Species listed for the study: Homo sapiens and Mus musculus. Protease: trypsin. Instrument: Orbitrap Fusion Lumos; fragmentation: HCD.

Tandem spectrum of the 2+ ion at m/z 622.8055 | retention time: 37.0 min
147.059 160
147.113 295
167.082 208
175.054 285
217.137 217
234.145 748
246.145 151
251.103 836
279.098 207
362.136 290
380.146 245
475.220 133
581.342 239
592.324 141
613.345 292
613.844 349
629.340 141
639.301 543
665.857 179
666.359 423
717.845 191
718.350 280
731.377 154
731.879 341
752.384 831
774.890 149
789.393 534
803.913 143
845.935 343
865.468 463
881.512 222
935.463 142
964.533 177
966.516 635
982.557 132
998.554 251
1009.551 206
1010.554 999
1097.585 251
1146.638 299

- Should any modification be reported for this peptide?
  Negative.

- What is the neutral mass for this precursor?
  Neutral mass = 2 × (m/z − 1.00728) = 1243.596 Da.

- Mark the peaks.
  147.113	y1
639.301	y5
752.384	y6
865.468	y7
966.516	y8
279.098	b2
380.146	b3
362.136	b3-18
475.220	b4-18
251.103	a2

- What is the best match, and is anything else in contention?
  * DYTLLYEEAK	0.99

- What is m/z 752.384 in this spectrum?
  The peak at m/z 752.384 comes from y6, that is, the last 6 residues (LYEEAK), charge 1+.

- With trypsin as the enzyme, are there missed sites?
  It has none.